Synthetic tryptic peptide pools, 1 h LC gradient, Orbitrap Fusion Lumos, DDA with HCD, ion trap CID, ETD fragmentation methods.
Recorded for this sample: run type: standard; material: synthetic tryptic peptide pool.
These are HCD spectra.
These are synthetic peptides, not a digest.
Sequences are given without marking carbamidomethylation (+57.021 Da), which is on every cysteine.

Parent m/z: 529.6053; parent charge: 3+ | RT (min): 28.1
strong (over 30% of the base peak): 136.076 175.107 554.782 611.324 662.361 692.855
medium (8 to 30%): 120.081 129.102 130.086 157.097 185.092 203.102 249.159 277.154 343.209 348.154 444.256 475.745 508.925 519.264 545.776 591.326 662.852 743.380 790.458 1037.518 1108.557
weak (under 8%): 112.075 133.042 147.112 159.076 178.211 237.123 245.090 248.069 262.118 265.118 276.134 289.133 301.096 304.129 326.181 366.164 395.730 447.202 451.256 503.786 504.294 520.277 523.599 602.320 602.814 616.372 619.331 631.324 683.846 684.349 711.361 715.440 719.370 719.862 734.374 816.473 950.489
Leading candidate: TTYLASCKAFTPAR (almost certain)
Modified residues: only the fixed ones
Mass error: +1.1 ppm
Intensity explained: 82%
Residues the ladder does not order: P12-R14
Annotated peaks:
120.08 → immonium F
133.04 → immonium C(cam)
136.08 → immonium Y
159.08 → int(AS)
175.11 → a2
185.09 → b2-18
203.10 → b2
237.12 → int(TY-28)
248.07 → int(SC)
249.16 → int(YL-28)
265.12 → int(TY)
277.15 → int(YL)
289.13 → int(CK)
326.18 → y3-17
343.21 → y3
348.15 → b3-18
366.16 → b3
395.73 → y7^2+
444.26 → y4
447.20 → int(ASCK)
475.75 → y8^2+
519.26 → y9^2+
523.60 → precursor-18^3+
545.78 → y10-18^2+
554.78 → y10^2+
591.33 → y5
602.32 → y11-18^2+
602.81 → y11-17^2+
611.32 → y11^2+
662.36 → y6
683.85 → y12-18^2+
684.35 → y12-17^2+
692.86 → y12^2+
734.37 → y13-18^2+
743.38 → y13^2+
790.46 → y7
950.49 → y8
1037.52 → y9
1108.56 → y10